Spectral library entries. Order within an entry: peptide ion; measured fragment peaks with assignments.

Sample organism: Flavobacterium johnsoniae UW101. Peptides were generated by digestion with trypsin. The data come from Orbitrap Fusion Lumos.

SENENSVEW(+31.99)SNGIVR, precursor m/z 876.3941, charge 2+
992.480 / 100 (y8)
645.369 / 56 (y6)
1178.580 / 50 (y10)
1292.625 / 37 (y11)
1091.545 / 36 (y9)
863.438 / 36 (y7)
217.082 / 27 (b2)
244.093 / 25 (internal EN)
991.470 / 24
861.424 / 21
974.466 / 18 (y8-H2O)
274.187 / 17 (y2)
175.119 / 17 (y1)
331.126 / 17 (b3)
189.087 / 16 (a2)
990.469 / 16
846.414 / 15 (y7-NH3)
1291.607 / 15
558.336 / 14 (y5)
226.083 / 14 (internal EN-H2O)
444.294 / 14 (y4)
460.166 / 13 (b4)
1421.655 / 12 (y12)
313.115 / 11 (b3-H2O)
1275.595 / 11 (y11-NH3)
1090.537 / 11
216.098 / 9 (internal EN-CO)
845.417 / 9 (y7-H2O)
178.208 / 9
1722.774 / 8
445.168 / 8 (internal NENS)
358.137 / 8 (internal NEN)
202.082 / 7 (internal NS)
593.221 / 7
218.842 / 6
843.415 / 6
245.052 / 6
232.553 / 5
171.402 / 5
385.257 / 5
Match confidence: good

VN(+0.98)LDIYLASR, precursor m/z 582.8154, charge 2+
837.443 / 100 (y7)
609.333 / 69 (y5)
1065.553 / 58 (y9)
722.417 / 37 (y6)
344.144 / 26 (internal N(+0.98)LD)
201.122 / 24 (internal N(+0.98)L-CO)
215.102 / 23 (b2)
950.526 / 21 (y8)
446.271 / 19 (y4)
333.187 / 12 (y3)
229.117 / 11 (internal N(+0.98)L)
300.191 / 11 (a3)
443.212 / 8 (b4)
175.118 / 7 (y1)
136.075 / 6 (imm Y)
120.080 / 6
457.227 / 5 (internal N(+0.98)LDI)
129.101 / 4
392.180 / 4 (internal DIY)
425.202 / 4 (b4-H2O)
1048.535 / 4 (y9-NH3)
262.150 / 4 (y2)
328.185 / 4 (b3)
169.096 / 4
282.180 / 3
316.161 / 3 (y3-NH3)
429.235 / 3
183.112 / 3
505.265 / 3 (internal LDIY)
199.107 / 2
620.292 / 2
275.174 / 2
1075.539 / 2
228.133 / 2
528.300 / 2
277.154 / 2 (internal IY)
283.164 / 2
245.124 / 2 (y2-NH3)
952.520 / 2
1047.544 / 2 (y9-H2O)
Match confidence: firm